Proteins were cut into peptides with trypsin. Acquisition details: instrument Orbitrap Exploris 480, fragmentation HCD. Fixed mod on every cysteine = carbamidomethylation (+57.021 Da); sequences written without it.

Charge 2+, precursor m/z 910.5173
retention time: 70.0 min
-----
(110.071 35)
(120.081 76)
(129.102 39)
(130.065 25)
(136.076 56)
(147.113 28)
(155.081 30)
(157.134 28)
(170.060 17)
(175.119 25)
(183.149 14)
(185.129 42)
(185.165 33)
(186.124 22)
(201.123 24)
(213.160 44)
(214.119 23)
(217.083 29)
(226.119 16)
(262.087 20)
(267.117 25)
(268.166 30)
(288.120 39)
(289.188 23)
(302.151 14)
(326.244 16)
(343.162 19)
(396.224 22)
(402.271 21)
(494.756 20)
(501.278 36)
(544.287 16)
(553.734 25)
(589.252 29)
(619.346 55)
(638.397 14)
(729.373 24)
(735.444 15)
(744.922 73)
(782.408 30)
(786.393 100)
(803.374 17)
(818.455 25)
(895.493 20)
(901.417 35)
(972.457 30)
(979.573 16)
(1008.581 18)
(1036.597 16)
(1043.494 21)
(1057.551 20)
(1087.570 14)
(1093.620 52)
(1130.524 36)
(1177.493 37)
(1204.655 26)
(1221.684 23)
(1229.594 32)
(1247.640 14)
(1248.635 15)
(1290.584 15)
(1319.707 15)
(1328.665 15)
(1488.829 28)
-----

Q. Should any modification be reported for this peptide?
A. Modifications to report: none.

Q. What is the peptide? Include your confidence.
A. AIFPGIQGGPLMHVIAAK
Est. probability: 99%

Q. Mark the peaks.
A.
147.113 → y1 +K
289.188 → y3 +AA
402.271 → y4 +I
638.397 → y6 +HV
979.573 → y9 +PLM
1036.597 → y10 +G
1093.620 → y11 +G
1221.684 → y12 +Q
1488.829 → y15 +PGI
744.922 → y15²⁺
818.455 → y16²⁺ +F
185.129 → b2 +AI
1319.707 → b13
129.102 → y1-H2O
201.123 → y2-NH3
1204.655 → y12-NH3
157.134 → a2
268.166 → internal PGI
302.151 → internal FPG
396.224 → internal PGIQ
110.071 → imm(H)
120.081 → imm(F)

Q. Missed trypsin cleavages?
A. Zero missed sites.

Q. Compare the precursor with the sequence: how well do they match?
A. Using the theoretical m/z of 910.5162, one obtains an error of +1.2 ppm.

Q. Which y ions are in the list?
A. y1, y3, y4, y6, y9, y10, y11, y12, y15 and y16.

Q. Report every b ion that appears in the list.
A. b2 and b13.